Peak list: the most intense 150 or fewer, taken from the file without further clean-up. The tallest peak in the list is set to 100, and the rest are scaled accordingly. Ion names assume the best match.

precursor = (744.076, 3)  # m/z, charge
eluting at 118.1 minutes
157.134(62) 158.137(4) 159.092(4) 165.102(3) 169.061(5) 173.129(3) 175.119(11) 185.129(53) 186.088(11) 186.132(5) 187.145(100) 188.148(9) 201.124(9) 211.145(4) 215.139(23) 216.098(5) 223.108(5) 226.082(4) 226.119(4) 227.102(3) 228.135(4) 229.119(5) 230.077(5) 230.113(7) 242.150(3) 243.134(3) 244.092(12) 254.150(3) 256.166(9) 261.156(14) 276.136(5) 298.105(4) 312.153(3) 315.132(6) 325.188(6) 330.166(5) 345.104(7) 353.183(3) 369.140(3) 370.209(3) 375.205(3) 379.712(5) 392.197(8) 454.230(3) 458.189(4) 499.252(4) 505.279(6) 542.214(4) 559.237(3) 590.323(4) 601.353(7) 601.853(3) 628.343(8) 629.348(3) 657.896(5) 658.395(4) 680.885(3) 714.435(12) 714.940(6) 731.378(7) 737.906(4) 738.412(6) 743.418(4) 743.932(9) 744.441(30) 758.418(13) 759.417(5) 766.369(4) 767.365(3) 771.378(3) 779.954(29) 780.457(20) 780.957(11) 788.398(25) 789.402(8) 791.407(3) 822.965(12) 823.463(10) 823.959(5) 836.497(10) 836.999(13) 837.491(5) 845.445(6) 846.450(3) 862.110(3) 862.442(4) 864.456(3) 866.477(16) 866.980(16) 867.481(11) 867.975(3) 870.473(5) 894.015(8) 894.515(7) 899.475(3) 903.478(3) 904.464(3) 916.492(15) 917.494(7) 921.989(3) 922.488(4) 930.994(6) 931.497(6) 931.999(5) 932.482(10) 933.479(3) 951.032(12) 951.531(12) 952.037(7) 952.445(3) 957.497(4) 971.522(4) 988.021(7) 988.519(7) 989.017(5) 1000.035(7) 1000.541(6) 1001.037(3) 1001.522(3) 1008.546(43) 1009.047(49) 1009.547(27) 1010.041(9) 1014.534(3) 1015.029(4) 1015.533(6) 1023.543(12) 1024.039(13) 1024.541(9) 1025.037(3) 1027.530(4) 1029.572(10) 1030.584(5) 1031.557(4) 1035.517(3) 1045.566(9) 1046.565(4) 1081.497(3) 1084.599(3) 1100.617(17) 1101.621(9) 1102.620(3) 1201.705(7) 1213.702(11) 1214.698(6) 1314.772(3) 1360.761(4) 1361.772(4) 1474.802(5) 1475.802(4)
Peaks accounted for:
* 261.156 = y2 +NK
* 392.197 = y3 +M
* 505.279 = y4 +L
* 731.378 = y6 +PE
* 788.398 = y7 +G
* 916.492 = y8 +K
* 1029.572 = y9 +I
* 1100.617 = y10 +A
* 1213.702 = y11 +L
* 1360.761 = y12 +F
* 680.885 = y12 2+
* 1474.802 = y13 +N
* 737.906 = y13 2+
* 822.965 = y15 2+ +GL
* 866.477 = y16 2+ +S
* 930.994 = y17 2+ +E
* 988.021 = y18 2+ +N
* 1023.543 = y19 2+ +A
* 185.129 = b2 +AL
* 256.166 = b3 +A
* 370.209 = b4 +N
* 499.252 = b5 +E
* 771.378 = y7-NH3
* 899.475 = y8-NH3
* 921.989 = y17-H2O 2+
* 922.488 = y17-NH3 2+
* 1014.534 = y19-H2O 2+
* 353.183 = b4-NH3
* 157.134 = a2
* 315.132 = ANE internal
* 375.205 = LNF internal
* 158.137 = a2 isotope
* 186.132 = b2 isotope
* 738.412 = y13 2+ isotope
* 789.402 = y7 isotope
* 823.463 = y15 2+ isotope
* 823.959 = y15 2+ 2nd isotope
* 866.980 = y16 2+ isotope
* 867.481 = y16 2+ 2nd isotope
* 917.494 = y8 isotope
* 931.497 = y17 2+ isotope
* 931.999 = y17 2+ 2nd isotope
* 988.519 = y18 2+ isotope
* 989.017 = y18 2+ 2nd isotope
* 1015.029 = y19-H2O 2+ isotope
* 1015.533 = y19-H2O 2+ 2nd isotope
* 1024.039 = y19 2+ isotope
* 1024.541 = y19 2+ 2nd isotope
* 1025.037 = y19 2+ 3rd isotope
* 1030.584 = y9 isotope
* 1101.621 = y10 isotope
* 1102.620 = y10 2nd isotope
* 1214.698 = y11 isotope
* 1361.772 = y12 isotope
* 1475.802 = y13 isotope
Rank 1: ALANESGLNFLAIKGPELMNK (prob. 0.90)
Molecular formula: C99H164N26O30S
Calculated monoisotopic mass: 2229.1827 Da
Bonds covered: 16 of 20
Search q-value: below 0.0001
Species: Mus musculus
Measured neutral mass: 2229.206 Da

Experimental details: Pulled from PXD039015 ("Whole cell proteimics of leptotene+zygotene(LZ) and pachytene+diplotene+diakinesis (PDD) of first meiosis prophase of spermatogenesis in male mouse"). Taxonomy: Mus musculus. The protease used was trypsin. The spectra come from Q Exactive Plus, and fragmentation was by HCD.